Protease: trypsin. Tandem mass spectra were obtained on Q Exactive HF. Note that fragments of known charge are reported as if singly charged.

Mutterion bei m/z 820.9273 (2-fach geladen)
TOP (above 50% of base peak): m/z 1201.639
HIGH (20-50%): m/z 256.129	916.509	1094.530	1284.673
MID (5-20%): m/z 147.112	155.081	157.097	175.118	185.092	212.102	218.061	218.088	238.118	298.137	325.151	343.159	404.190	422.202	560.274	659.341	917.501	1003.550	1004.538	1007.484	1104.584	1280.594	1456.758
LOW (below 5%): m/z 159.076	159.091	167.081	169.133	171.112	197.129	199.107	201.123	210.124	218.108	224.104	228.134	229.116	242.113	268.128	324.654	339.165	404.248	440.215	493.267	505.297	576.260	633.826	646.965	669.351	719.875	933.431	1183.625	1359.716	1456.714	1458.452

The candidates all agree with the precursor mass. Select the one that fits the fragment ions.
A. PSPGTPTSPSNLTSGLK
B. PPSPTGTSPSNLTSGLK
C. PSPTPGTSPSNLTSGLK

A fits best.

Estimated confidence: 99%
Marked peaks:
y12	1201.639
y9	916.509
int(PGT)	256.129
y13-H2O	1284.673
int(PGT-H2O)	238.118
y15	1456.758
int(PG)	155.081
y10	1003.550
a2	157.097
b2	185.092
int(SPGT)	343.159
y11	1104.584
b5-H2O	422.202
y1	147.112
int(GT)	159.076
int(SPG)	242.113
y4	404.248
y15-H2O++	719.875
y14	1359.716
int(NL)	228.134
b5	440.215
y5	505.297
int(GL)	171.112
int(SPG-H2O)	224.104
b4	339.165
y12-H2O	1183.625
int(TP)	199.107
y10-H2O++	493.267
b2-H2O	167.081